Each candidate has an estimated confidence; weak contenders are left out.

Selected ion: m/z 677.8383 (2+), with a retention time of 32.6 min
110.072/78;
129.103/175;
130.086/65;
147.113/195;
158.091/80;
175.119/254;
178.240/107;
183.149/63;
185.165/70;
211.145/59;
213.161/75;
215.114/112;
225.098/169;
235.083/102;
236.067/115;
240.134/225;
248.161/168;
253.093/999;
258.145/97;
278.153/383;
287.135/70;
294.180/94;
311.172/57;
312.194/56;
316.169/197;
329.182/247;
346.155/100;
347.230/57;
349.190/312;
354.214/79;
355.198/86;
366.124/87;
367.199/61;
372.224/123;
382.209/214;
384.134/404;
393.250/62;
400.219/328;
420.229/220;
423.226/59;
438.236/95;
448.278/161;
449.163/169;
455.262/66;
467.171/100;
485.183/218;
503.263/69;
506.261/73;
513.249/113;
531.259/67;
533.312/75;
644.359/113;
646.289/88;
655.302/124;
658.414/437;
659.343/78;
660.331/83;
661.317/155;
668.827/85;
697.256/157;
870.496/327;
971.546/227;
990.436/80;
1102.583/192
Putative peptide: DHMTPDPITVTK
Match probability: 99%
Modified residues: none
Elemental formula: C58H95N15O20S
Mass error: +1.6 ppm
Bond coverage: 8 of 11
Neutral mass: 1353.662 Da
Order not shown by the fragments: D1-H2, P5-D6, P7-I8
Assignments: 110.07 (Imm-H), 129.10 (y1-H2O), 130.09 (y1-NH3), 147.11 (y1), 183.15 (internal PI-CO), 211.15 (internal PI), 225.10 (a2), 235.08 (b2-H2O), 248.16 (y2), 253.09 (b2), 294.18 (internal PIT-H2O), 312.19 (internal PIT), 347.23 (y3), 366.12 (b3-H2O), 384.13 (b3), 423.23 (internal PDPI), 448.28 (y4), 467.17 (b4-H2O), 485.18 (b4), 658.41 (y6), 668.83 (precursor-H2O^2), 697.26 (b6), 870.50 (y8), 971.55 (y9), 990.44 (b9-H2O), 1102.58 (y10)

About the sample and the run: Material from Moorella thermoacetica ATCC 39073 was analysed. Experimental condition: strain: ATCC 39073. Protein digestion was performed with trypsin. Run on Orbitrap Fusion Lumos, fragmented with HCD.